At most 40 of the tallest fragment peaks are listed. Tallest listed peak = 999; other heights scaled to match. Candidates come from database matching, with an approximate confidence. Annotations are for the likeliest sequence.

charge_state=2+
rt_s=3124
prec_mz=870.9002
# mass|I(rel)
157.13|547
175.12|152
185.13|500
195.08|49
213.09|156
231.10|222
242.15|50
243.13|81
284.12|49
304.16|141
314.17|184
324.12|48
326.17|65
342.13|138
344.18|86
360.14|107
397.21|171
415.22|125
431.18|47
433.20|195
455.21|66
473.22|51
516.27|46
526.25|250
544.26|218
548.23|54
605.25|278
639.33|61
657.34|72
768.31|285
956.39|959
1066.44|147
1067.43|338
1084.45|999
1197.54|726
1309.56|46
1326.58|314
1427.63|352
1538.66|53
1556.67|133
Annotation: 157.13 (a2), 175.12 (y1), 185.13 (b2), 213.09 (internal-ET-H2O), 231.10 (internal-ET), 242.15 (internal-IQ), 243.13 (internal-LE), 304.16 (y2), 314.17 (b3), 326.17 (internal-LET-H2O), 342.13 (internal-ETE-H2O), 344.18 (internal-LET), 360.14 (internal-ETE), 397.21 (b4-H2O), 415.22 (b4), 433.20 (y3), 473.22 (internal-LETE), 516.27 (a5), 526.25 (b5-H2O), 544.26 (b5), 548.23 (y4), 605.25 (y5), 639.33 (b6-H2O), 657.34 (b6), 768.31 (y6), 956.39 (y8), 1066.44 (y9-H2O), 1067.43 (y9-NH3), 1084.45 (y9), 1197.54 (y10), 1309.56 (y11-NH3), 1326.58 (y11), 1427.63 (y12), 1538.66 (y13-H2O), 1556.67 (y13)
Proposed peptide: ALETEIQSTYGDEER - very high, 99%
Modifications: none; Error: +0.5 ppm; Explained intensity: 97%; Bond coverage: 12 of 14; Protein match: COP9 signalosome complex subunit 1, putative (EHI_182890, A0A8U0WPD1); Taxon: Entamoeba histolytica; Precursor neutral mass: 1739.786 Da; Order not shown by the fragments: A1-L2, S8-T9

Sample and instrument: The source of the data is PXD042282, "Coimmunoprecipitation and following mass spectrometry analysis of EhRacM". The sample material stems from Entamoeba histolytica HM-1:IMSS. Experimental condition: strain: HM-1:IMSS; material: trophozoites; genotype: empty vector (pEhEx-HA mock); treatment: DSP crosslinking; medium: BIS medium; extract: anti-HA co-immunoprecipitation eluate. Proteolytic enzyme: trypsin. The measurements were made on Orbitrap Fusion Lumos.